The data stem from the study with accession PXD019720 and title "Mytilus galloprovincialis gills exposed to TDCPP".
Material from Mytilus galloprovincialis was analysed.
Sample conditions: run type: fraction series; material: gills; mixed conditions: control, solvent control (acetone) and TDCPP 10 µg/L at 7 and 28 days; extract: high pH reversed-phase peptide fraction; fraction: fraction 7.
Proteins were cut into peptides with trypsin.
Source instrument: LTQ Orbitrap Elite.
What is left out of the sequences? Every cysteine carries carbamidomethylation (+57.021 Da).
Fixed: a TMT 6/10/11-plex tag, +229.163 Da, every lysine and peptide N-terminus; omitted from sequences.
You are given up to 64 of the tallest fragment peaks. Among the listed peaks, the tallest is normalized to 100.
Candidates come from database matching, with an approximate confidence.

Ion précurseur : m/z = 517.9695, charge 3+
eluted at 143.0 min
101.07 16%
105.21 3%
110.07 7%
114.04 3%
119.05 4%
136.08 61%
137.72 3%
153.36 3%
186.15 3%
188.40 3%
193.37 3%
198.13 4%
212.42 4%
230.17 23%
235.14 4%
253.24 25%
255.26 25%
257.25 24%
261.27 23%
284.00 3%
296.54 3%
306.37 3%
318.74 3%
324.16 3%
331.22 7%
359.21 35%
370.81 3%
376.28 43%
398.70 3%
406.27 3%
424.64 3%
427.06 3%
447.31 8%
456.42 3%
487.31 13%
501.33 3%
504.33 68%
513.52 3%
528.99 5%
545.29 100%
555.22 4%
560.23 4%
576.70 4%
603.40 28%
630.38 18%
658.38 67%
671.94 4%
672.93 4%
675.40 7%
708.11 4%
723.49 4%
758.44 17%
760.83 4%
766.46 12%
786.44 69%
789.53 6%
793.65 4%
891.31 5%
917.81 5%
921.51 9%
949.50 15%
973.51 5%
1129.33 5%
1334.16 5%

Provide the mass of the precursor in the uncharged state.
1550.887 Da, from (m/z − 1.00728) × 3.

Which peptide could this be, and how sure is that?
EWIQYVQK [99%]

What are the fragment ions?
376.28 = y1, 504.33 = y2, 603.40 = y3, 766.46 = y4, 359.21 = b1, 545.29 = b2, 658.38 = b3, 786.44 = b4, 949.50 = b5, 487.31 = y2-NH3, 331.22 = a1, 630.38 = a3, 758.44 = a4, 921.51 = a5, 101.07 = immonium Q, 136.08 = immonium Y, 230.17 = intact tag

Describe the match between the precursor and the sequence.
The calculated m/z is 517.9694, so the error is +0.3 ppm.

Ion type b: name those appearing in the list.
b1, b2, b3, b4 and b5.

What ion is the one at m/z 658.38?
m/z 658.38, ion b3, the first 3 residues (EWI), charge 1+.

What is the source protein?
Reticulocalbin-3 (MGAL_10B092212B, A0A8B6GTW9), residues 127 to 134.